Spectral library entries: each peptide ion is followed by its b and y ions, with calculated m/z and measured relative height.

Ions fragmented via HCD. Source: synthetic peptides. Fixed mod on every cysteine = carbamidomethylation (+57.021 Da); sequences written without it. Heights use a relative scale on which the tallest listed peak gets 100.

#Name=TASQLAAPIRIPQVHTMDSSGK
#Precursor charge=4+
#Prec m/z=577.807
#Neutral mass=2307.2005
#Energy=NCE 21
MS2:
> 147.11	1.4 y1
> 173.09	42.7 b2
> 260.12	5.0 b3
> 378.20	2.3 y4
> 388.18	4.0 b4
> 431.69	0.7 y8^2
> 501.27	6.1 b5
> 528.64	0.8 b15^3
> 555.96	8.2 y15^3
> 579.64	14.8 y16^3
> 593.78	1.1 y11^2
> 603.32	46.9 y17^3
> 641.02	41.0 y18^3
> 643.34	1.2 b7
> 683.70	11.0 y19^3
> 702.37	1.5 b20^3
> 712.71	100.0 y20^3
> 725.31	1.1 y7
> 728.37	1.5 y13^2
> 736.39	6.4 y21^3
> 833.44	6.9 y15^2
> 868.96	3.3 y16^2
> 904.48	6.8 y17^2
> 961.02	3.2 y18^2

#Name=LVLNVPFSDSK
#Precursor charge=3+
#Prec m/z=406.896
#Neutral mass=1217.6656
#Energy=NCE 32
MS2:
> 147.11	34.4 y1
> 213.16	100.0 b2
> 234.14	89.6 y2
> 326.24	26.8 b3
> 340.67	27.5 y6^2
> 436.20	23.1 y4
> 440.29	24.3 b4
> 583.27	27.6 y5
> 680.33	64.8 y6

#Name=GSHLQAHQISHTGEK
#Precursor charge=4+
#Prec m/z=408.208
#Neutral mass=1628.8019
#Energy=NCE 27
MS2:
> 145.06	14.5 b2
> 147.11	57.6 y1
> 282.12	49.2 b3
> 286.15	27.9 y5^2
> 333.18	61.0 y3
> 430.21	45.7 b8^2
> 433.22	24.9 b12^3
> 434.22	100.0 y4
> 450.23	67.5 y8^2
> 450.24	67.5 y12^3
> 495.24	37.5 b14^3
> 495.92	95.5 y13^3
> 518.76	39.0 y9^2
> 523.26	34.2 b5
> 530.27	51.0 b10^2
> 594.30	29.0 b6
> 658.32	36.7 y6

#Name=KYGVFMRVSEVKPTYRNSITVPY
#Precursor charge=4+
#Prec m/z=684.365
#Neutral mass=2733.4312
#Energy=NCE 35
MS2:
> 182.08	44.4 y1
> 279.13	100.0 y2
> 292.17	2.6 b2
> 349.19	1.7 b3
> 378.20	1.5 y3
> 441.74	0.7 b7^2
> 448.26	1.2 b4
> 480.26	0.5 y12^3
> 585.31	1.2 y15^3
> 599.31	2.7 b10^2
> 607.31	0.7 y10^2
> 648.84	3.2 b11^2
> 712.89	8.2 b12^2
> 715.04	2.8 b18^3
> 752.74	3.0 b19^3
> 761.42	1.2 b13^2
> 786.42	8.1 b20^3
> 819.44	2.0 b21^3
> 1005.04	1.3 y17^2
> 1128.60	2.1 b19^2
> 1179.13	3.4 b20^2
> 1197.61	1.5 b10
> 1296.68	2.0 b11
> 1424.77	1.0 b12

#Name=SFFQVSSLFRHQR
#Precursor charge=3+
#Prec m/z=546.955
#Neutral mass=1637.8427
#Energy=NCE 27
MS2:
> 175.12	2.9 y1
> 235.11	18.0 b2
> 303.18	0.9 y2
> 382.18	3.4 b3
> 472.26	1.6 y7^2
> 510.23	1.4 b4
> 515.78	24.7 y8^2
> 565.31	42.7 y9^2
> 609.30	0.8 b5
> 629.34	46.0 y10^2
> 702.88	100.0 y11^2
> 776.41	2.1 y12^2

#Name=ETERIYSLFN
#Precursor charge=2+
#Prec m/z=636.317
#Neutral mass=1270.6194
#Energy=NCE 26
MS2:
> 133.06	54.6 y1
> 231.10	0.9 b2
> 280.13	50.2 y2
> 393.21	2.7 y3
> 396.70	0.6 b6^2
> 440.21	4.4 b7^2
> 480.25	3.1 y4
> 496.76	3.3 b8^2
> 516.24	3.1 b4
> 570.29	1.3 b9^2
> 629.33	5.0 b5
> 643.31	1.3 y5
> 792.39	17.1 b6
> 879.42	22.8 b7
> 912.49	0.9 y7
> 992.50	100.0 b8
> 1041.54	2.5 y8
> 1139.57	55.5 b9